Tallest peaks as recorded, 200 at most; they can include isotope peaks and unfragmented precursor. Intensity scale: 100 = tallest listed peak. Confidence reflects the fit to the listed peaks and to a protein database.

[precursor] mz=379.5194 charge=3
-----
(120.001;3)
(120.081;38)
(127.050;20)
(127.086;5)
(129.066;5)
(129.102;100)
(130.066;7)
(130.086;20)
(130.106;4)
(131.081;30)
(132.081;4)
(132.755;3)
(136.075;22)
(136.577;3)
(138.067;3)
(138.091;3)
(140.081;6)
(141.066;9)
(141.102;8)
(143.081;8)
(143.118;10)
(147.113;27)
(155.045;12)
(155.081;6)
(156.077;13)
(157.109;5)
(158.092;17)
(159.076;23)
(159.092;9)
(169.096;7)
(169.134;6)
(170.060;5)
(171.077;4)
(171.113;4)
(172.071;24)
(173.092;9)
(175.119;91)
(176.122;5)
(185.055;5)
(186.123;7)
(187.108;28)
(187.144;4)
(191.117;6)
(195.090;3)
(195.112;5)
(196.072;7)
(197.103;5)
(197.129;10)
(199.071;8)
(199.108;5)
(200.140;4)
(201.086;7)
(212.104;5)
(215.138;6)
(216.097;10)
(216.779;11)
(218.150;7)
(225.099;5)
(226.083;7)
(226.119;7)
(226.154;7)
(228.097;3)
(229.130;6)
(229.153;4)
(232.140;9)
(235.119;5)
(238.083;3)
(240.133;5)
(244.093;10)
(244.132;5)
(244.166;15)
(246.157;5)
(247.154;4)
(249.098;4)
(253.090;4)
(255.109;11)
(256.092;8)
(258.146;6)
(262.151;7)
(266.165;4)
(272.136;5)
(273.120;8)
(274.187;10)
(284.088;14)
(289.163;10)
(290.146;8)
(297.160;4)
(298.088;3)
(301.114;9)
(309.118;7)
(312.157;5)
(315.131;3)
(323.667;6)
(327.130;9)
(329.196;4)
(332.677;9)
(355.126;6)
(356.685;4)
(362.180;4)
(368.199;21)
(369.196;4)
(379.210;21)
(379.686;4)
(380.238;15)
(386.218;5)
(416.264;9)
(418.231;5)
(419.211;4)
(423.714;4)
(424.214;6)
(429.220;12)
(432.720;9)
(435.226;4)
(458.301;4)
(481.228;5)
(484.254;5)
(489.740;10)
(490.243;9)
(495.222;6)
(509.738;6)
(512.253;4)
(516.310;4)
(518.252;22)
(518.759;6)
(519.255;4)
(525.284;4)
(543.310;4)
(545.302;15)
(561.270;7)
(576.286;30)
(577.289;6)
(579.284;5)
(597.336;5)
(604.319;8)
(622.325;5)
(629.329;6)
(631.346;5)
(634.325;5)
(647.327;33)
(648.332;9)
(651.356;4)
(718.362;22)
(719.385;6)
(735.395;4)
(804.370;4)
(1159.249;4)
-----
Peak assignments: y1 at 175.119, y2 at 290.146, y4++ at 297.160, y5++ at 332.677, y6 at 735.395, y6++ at 368.199, y7++ at 432.720, y8++ at 489.740, y9++ at 518.252, b2 at 159.076, b3 at 273.120, y1-H2O at 157.109, y1-NH3 at 158.092, y2-H2O at 272.136, y3-NH3 at 429.220, y4-NH3 at 576.286, y5-NH3 at 647.327, y6-NH3 at 718.362, y7-H2O++ at 423.714, y8-NH3++ at 481.228, y9-NH3++ at 509.738, b2-H2O at 141.066, b3-H2O at 255.109, b3-NH3 at 256.092, a2 at 131.081, internal-GNE at 301.114, internal-NEA at 315.131, internal-AFRD at 490.243, immonium F at 120.081, y1 isotope at 176.122, y4-NH3 isotope at 577.289, y5-NH3 isotope at 648.332
Shortlist:
* TGNEAAFRDR (confidence 99%)
Modifications: none
Calculated mass: 1135.5370 Da
Precursor error: -0.6 ppm
Share of listed intensity explained: 35%
Neutral mass: 1135.536 Da
Order not fixed by the main ion series: F7-R8

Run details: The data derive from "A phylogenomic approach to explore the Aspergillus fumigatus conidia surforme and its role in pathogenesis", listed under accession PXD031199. Recorded for this sample: material: conidial surface peptides (trypsin shaving); medium: potato dextrose agar. For digestion, trypsin was used. Mass spectrometer: Q Exactive HF.